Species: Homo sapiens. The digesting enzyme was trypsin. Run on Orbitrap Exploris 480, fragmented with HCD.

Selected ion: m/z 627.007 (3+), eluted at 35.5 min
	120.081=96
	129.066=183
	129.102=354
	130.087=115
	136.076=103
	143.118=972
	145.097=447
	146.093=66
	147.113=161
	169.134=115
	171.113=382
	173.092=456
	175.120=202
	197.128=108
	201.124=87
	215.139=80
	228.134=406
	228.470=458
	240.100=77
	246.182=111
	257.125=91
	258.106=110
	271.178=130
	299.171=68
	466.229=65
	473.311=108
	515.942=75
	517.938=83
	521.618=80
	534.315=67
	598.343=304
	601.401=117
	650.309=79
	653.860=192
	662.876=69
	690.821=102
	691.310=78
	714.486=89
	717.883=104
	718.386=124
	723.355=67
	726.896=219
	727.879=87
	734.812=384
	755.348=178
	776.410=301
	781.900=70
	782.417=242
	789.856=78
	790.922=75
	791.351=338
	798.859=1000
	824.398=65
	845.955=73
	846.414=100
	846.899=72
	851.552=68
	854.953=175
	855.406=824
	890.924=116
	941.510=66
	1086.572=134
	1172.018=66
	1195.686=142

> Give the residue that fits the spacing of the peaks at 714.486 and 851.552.
Taking the difference yields 137.066, in agreement with histidine (H), residue mass 137.059.

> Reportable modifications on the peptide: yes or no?
No.

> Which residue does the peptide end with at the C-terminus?
Lysine (K)

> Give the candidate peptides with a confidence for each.
GLGAQEQGATDHIKVQVK
Assignment confidence: almost certain
Not ruled out: none found

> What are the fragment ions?
129.10 (y1-H2O+), 130.09 (y1-NH3+), 143.12 (a2+), 147.11 (y1+), 171.11 (b2+), 228.13 (b3+), 246.18 (y2+), 257.13 (int. GAQ), 271.18 (a4+), 299.17 (b4+), 473.31 (y4+), 534.32 (y9++), 598.34 (y11++), 601.40 (y5+), 653.86 (y12-NH3++), 714.49 (y6+), 717.88 (y13-H2O++), 718.39 (y13-NH3++), 723.36 (b8-H2O+), 726.90 (y13++), 782.42 (y14-NH3++), 790.92 (y14++), 845.96 (y16-H2O++), 851.55 (y7+), 854.95 (y16++), 1195.69 (y11+)